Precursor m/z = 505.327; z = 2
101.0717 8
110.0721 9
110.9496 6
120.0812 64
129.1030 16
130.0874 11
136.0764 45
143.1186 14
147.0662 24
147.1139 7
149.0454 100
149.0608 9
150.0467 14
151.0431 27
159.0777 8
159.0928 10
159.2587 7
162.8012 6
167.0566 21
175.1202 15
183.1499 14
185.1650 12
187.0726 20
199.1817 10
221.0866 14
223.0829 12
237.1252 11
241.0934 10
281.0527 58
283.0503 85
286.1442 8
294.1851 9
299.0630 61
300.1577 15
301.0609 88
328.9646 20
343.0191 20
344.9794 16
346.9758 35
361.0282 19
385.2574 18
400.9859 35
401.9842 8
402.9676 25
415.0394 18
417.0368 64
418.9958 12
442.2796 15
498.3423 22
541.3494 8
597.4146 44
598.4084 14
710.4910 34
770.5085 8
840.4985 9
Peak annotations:
159.08,a2
175.12,y1
187.07,b2
300.16,b3
385.26,y3
498.34,y4
597.41,y5
710.49,y6
Best hit: GEILVIPIR - 0.90
Formula: C47H84N12O12 | Monoisotopic mass: 1008.6332 Da | Intensity explained: 14% | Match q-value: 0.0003 | Protein match: Protein FMP25, mitochondrial (FMP25, Q08023) | Residues: 245-253 | Neutral mass: 1008.639 Da | Residues whose order the peaks leave open: G1-E2, P7-I8

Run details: Origin (species): Saccharomyces cerevisiae. Percoll-gradient purified mitochondria from YPGlyA-grown cells, guanidine lysis, acetone precipitation, tryptic digestion; Evosep One with Orbitrap Exploris 480, DDA positive mode; searches include phosphoadenosine (HKSTY) and phosphorylation variable modifications. Digestion: trypsin. MS2 fragmentation method: HCD.